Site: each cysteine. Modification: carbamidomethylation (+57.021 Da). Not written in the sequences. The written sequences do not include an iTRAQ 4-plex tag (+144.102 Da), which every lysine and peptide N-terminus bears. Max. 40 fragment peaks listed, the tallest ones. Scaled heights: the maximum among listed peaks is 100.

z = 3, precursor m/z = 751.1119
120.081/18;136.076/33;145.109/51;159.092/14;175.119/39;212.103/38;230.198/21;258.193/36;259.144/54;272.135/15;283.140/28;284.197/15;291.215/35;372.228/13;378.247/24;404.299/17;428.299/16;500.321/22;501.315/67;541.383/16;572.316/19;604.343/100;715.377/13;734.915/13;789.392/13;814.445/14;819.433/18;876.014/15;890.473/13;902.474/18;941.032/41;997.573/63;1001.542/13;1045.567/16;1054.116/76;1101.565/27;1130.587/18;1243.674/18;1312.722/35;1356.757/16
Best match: LLGLLERPGLSLTQDVLNR [0.99]
Modifications: only the fixed ones | Theoretical neutral mass: 2250.3182 Da | Precursor mass error: -1.9 ppm | Share of listed intensity explained: 41% | Cleavages seen: 9 of 18 | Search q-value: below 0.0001 | Protein: Nondiscriminating glutamyl-tRNA synthetase EARS2, mitochondrial (Ears2, Q9CXJ1) | Location: 449-467 | Order not shown by the fragments: L5-E6, P8-L10, S11-D15, V16-N18
Fragment ions: 501.315 is y4; 997.573 is y18++; 145.109 is cleaved tag; 941.032 is y17++; 175.119 is y1; 258.193 is b1; 1312.722 is y12; 230.198 is a1; 1045.567 is y9; 428.299 is b3; 541.383 is b4; 876.014 is b15++; 272.135 is y2-NH3; 284.197 is internal-LGL; 734.915 is y13++

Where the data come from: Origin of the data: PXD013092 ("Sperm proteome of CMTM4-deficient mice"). The biological material was derived from Mus musculus. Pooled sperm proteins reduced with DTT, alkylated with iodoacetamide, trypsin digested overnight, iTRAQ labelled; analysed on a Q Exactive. The sample: material: sperm; itraq mix: Cmtm4 knockout and wild type. Protease used: trypsin. Measured on Q Exactive.